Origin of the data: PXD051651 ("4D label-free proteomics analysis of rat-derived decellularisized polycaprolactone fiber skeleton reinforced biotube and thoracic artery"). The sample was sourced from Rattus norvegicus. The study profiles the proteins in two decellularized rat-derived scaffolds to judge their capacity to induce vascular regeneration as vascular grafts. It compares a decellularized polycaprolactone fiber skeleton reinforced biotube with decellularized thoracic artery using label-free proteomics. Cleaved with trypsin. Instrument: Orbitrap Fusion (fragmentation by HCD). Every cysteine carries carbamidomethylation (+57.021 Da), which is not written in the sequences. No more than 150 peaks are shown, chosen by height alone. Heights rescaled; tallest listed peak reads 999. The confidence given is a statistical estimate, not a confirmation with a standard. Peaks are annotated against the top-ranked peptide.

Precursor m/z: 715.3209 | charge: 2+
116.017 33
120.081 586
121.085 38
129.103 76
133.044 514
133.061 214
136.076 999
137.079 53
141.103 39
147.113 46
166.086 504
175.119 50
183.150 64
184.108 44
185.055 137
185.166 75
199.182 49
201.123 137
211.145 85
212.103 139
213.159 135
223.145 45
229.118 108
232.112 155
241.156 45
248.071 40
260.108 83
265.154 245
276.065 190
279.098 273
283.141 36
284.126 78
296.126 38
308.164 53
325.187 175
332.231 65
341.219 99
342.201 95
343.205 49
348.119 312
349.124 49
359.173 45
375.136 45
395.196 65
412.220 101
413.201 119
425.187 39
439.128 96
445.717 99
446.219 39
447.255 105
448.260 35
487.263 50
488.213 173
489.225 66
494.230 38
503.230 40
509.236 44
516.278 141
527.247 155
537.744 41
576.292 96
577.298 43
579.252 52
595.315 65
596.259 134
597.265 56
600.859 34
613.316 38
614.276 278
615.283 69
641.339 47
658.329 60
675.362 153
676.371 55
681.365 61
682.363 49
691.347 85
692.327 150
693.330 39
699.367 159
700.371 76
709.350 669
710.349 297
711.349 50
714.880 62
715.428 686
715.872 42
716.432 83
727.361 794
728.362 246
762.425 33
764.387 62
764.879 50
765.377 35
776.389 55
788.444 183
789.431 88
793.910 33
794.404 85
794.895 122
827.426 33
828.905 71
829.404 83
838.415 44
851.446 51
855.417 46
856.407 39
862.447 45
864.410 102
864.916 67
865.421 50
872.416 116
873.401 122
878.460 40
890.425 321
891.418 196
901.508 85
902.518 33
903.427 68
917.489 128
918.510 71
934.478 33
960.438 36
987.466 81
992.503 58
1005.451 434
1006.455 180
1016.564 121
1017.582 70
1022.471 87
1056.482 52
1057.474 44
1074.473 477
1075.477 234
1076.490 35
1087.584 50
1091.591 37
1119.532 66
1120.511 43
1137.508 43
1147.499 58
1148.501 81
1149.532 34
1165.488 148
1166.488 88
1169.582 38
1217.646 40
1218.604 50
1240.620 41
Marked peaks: y1 +F at 166.086, y2 +V at 265.154, y3 +C at 425.187, b2 +NP at 212.103, b3 +L at 325.187, b4 +S at 412.220, b5 +D at 527.247, b6 +S at 614.276, b7 +L at 727.361, b8 +Y at 890.425, b9 +D at 1005.451, b10 +C at 1165.488, b3-NH3 at 308.164, b4-NH3 at 395.196, b5-H2O at 509.236, b7-H2O at 709.350, b8-H2O at 872.416, b8-NH3 at 873.401, a2 at 184.108, a7 at 699.367, int PL-CO at 183.150, int LS at 201.123, int PL at 211.145, int CV-CO at 232.112, int DC-CO at 248.071, int CV at 260.108, int DC at 276.065, int YD at 279.098, int DCV at 375.136, int PLSD at 413.201, int YDC at 439.128, int PLSDSL at 613.316, imm(F) at 120.081, imm(C(cam)) at 133.044, imm(Y) at 136.076, imm(F) M+1 at 121.085, imm(Y) M+1 at 137.079, b6 M+1 at 615.283, a7 M+1 at 700.371, b7-H2O M+1 at 710.349, b7-H2O M+2 at 711.349, b7 M+1 at 728.362, b9 M+1 at 1006.455, b10 M+1 at 1166.488
Leading candidate: NPLSDSLYDCVF
Chance of being right: 95%
Lower-ranked matches: none close
Modifications: only the fixed ones
Formula: C63H92N14O22S
Calculated mass: 1428.6231 Da
Cleavages seen: 10 of 11
From protein: Protein-glutamine gamma-glutamyltransferase 2 (Tgm2, Q9WVJ6)
Residues: 610-621